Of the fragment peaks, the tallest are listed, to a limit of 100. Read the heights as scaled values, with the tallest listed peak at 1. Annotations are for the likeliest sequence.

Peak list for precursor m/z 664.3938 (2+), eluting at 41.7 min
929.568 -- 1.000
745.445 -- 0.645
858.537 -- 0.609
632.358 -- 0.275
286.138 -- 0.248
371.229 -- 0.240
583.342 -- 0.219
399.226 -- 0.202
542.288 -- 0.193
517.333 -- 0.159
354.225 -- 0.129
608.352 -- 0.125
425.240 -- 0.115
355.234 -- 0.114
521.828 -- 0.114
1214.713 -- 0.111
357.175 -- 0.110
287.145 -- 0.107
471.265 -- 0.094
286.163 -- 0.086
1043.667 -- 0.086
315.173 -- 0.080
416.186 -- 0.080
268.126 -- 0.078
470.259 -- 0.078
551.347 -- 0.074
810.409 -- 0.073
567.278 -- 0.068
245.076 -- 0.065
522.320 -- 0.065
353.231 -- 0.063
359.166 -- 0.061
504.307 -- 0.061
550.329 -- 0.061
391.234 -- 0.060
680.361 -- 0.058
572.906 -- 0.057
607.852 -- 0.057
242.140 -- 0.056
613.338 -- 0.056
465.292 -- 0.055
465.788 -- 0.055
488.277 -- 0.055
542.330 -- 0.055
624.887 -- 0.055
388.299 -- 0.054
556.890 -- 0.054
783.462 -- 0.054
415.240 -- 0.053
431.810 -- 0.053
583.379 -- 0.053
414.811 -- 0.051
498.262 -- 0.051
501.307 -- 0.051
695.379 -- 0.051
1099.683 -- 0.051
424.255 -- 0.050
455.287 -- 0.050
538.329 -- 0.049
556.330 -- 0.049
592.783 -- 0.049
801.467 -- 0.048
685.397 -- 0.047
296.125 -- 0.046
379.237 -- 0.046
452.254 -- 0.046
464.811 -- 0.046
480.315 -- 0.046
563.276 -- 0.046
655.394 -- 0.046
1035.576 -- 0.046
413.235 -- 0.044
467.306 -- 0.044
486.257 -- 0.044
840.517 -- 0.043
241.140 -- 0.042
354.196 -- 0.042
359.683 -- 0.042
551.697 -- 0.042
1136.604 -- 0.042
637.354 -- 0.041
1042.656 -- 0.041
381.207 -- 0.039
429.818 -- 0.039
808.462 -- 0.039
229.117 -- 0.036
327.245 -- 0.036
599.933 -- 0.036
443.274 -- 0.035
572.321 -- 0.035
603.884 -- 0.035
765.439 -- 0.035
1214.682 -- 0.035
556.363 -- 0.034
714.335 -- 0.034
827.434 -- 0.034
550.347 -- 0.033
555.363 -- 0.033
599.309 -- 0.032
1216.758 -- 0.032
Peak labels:
mz,ion
929.568,y8
745.445,y6
858.537,y7
632.358,y5
286.138,b3
371.229,a4
583.342,b6
399.226,b4
517.333,y4
355.234,GLAL internal
521.828,y9^2+
1214.713,y11
357.175,DGLA internal
268.126,b3-H2O
470.259,b5
245.076,DE internal
607.852,y11^2+
465.292,y8^2+
388.299,y3
1099.683,y10
452.254,b5-H2O
655.394,parent-H2O^2+
1035.576,b10-H2O
486.257,DEIK internal
840.517,y7-H2O
1042.656,y9
381.207,b4-H2O
229.117,b2
550.347,y10^2+
Match: LDGLALLDEIKK - very high
Formula: C60H106N14O19
Calculated mass: 1326.7759 Da
Precursor error: -2.1 ppm
Bond coverage: 9 of 11
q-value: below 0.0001
Precursor neutral mass: 1326.773 Da
Residues the ladder does not order: I10-K12

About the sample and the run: Sample origin: Brucella abortus. The peptides result from digestion with trypsin. The mass spectrometer was timsTOF Pro.